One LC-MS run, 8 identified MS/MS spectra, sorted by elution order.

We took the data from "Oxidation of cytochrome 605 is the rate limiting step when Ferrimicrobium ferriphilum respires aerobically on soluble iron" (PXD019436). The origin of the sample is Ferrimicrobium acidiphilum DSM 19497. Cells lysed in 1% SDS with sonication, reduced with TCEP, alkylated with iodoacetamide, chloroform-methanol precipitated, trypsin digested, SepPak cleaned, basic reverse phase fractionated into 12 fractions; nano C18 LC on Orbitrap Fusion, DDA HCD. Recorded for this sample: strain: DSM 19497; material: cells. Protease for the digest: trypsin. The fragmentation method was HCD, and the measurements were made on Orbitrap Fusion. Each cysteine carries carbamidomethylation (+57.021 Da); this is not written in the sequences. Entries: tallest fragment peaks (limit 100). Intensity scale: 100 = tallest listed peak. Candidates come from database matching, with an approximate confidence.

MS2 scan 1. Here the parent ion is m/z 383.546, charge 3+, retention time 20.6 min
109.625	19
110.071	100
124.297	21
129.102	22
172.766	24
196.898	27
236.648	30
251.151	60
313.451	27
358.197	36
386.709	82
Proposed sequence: HLVLDHGVMK (0.90)
Species: Ferrimicrobium acidiphilum; Precursor neutral mass: 1147.616 Da; Order not fixed by the main ion series: H1-L2, V3-H6, V8-K10
Fragment assignments:
imm. H: 110.071
y1-H2O: 129.102
b2: 251.151
b6++: 358.197
b7++: 386.709

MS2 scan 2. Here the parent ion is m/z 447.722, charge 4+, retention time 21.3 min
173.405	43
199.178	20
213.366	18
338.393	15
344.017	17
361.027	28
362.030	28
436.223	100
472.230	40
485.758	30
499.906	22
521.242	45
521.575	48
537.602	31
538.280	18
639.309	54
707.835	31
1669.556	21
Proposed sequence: LIM(ox)HCFVGGPEEARR (0.90)
Species: Ferrimicrobium acidiphilum; Precursor neutral mass: 1786.859 Da; Order not fixed by the main ion series: C5-F6, G8-R15
Fragment assignments:
a2: 199.178
y8++: 436.223
y12+++: 472.230
y9++: 485.758
y13+++: 521.242
y13+++ isotope: 521.575
y11++: 639.309
y12++: 707.835

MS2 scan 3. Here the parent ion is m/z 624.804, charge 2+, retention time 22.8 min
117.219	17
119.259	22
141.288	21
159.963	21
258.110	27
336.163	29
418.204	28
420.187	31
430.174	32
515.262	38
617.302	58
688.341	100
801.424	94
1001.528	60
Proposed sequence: SCTVLAAQADGR (0.90)
Species: Ferrimicrobium acidiphilum; Precursor neutral mass: 1247.593 Da; Order not fixed by the main ion series: S1-C2, T3-V4, A7-Q8, A9-R12
Fragment assignments:
y7-NH3++: 336.163
y4: 418.204
b4-H2O: 430.174
y6: 617.302
y7: 688.341
y8: 801.424
y10: 1001.528

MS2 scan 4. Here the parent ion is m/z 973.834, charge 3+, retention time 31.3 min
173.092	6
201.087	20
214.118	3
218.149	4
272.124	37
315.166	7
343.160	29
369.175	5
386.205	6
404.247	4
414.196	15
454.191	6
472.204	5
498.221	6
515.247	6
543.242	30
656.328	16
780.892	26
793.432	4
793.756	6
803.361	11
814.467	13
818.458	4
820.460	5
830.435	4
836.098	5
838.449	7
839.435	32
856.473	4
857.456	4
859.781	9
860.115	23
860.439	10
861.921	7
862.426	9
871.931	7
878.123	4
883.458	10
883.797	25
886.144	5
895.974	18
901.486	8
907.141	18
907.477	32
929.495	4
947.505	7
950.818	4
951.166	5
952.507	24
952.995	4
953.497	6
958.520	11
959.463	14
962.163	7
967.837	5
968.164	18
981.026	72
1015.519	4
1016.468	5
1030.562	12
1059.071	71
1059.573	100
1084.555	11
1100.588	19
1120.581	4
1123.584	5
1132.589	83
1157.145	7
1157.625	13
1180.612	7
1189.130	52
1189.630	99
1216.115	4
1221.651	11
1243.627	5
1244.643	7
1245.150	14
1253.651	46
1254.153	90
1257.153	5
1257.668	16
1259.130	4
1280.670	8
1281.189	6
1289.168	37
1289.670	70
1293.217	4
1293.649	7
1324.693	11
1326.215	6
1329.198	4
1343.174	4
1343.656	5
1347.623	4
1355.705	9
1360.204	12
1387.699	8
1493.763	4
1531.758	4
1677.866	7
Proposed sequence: AEAAAEIM(ox)GVGLLGQHGTIHETEIASVAK (0.99)
Species: Ferrimicrobium acidiphilum; Precursor neutral mass: 2918.480 Da; Order not fixed by the main ion series: A1-E2, G14-H16, G17-T18, T22-A25, S26-V27, A28-K29
Fragment assignments:
a2: 173.092
b2: 201.087
int(AAA): 214.118
y2: 218.149
b3: 272.124
a4: 315.166
b4: 343.160
a5: 386.205
y4: 404.247
b5: 414.196
a6: 515.247
b6: 543.242
b7: 656.328
b8: 803.361
y8: 818.458
y16-H2O++: 830.435
y16++: 839.435
b18++: 861.921
b18++ isotope: 862.426
y26+++: 883.458
y26+++ isotope: 883.797
y17++: 895.974
y27+++: 907.141
y27+++ isotope: 907.477
y9-H2O: 929.495
y9: 947.505
y18++: 952.507
b10: 959.463
p-H2O+++: 967.837
p-NH3+++: 968.164
y19++: 981.026
b11: 1016.468
y20++: 1030.562
y21++: 1059.071
y21++ isotope: 1059.573
y10: 1084.555
y22-CH4SO++: 1100.588
y22-H2O++: 1123.584
y22++: 1132.589
y11-NH3: 1180.612
y23++: 1189.130
y23++ isotope: 1189.630
y24-CH4SO++: 1221.651
y24-H2O++: 1244.643
y24-NH3++: 1245.150
y24++: 1253.651
y24++ isotope: 1254.153
y12-H2O: 1280.670
y25++: 1289.168
y25++ isotope: 1289.670
b26-NH3++: 1293.649
y26++: 1324.693
b27-NH3++: 1343.174
y13: 1355.705
y27++: 1360.204
y16: 1677.866

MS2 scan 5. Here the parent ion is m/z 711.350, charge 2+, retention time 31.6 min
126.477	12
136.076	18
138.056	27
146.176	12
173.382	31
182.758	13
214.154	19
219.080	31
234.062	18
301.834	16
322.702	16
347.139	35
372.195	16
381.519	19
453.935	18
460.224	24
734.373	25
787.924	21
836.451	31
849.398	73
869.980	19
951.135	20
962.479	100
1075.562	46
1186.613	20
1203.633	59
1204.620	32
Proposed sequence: AM(ox)QIIDELESTR (0.90)
Species: Ferrimicrobium acidiphilum; Precursor neutral mass: 1420.685 Da; Order not fixed by the main ion series: A1-M2, E7-R12
Fragment assignments:
b2: 219.080
b3: 347.139
b4: 460.224
y6: 734.373
y7: 849.398
y8: 962.479
y9: 1075.562
y10-NH3: 1186.613
y10: 1203.633

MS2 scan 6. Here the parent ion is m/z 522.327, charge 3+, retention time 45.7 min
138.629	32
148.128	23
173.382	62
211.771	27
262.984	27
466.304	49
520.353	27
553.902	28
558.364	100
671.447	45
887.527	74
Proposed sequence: LAAPLIVSELGAIGIK (0.90)
Species: Ferrimicrobium acidiphilum; Precursor neutral mass: 1563.959 Da; Order not fixed by the main ion series: L1-L5, I6-V7, S8-E9, G11-K16
Fragment assignments:
b5: 466.304
y6: 558.364
y7: 671.447
y9: 887.527

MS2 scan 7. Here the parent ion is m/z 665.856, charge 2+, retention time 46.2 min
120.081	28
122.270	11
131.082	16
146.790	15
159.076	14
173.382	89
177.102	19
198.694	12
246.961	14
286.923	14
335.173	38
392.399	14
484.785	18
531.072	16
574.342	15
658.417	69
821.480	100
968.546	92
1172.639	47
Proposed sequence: GTGFFYGIELVK (0.90)
Species: Ferrimicrobium acidiphilum; Precursor neutral mass: 1329.697 Da; Order not fixed by the main ion series: G1-T2, G3-F4, G7-K12
Fragment assignments:
imm. F: 120.081
a2: 131.082
b2: 159.076
y8++: 484.785
y6: 658.417
y7: 821.480
y8: 968.546
y10: 1172.639

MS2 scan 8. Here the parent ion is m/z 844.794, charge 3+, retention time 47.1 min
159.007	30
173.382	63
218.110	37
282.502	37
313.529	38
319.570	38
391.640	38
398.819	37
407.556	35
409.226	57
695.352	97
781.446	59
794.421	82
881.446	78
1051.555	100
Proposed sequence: IEGSPLLALSQATSIGLSVGTQAYR (0.90)
Species: Ferrimicrobium acidiphilum; Precursor neutral mass: 2531.360 Da; Order not fixed by the main ion series: I1-A8, L9-I15, G16-L17, G20-Q22, A23-R25
Fragment assignments:
y3: 409.226
y6: 695.352
b8: 781.446
y7: 794.421
y8: 881.446
y10: 1051.555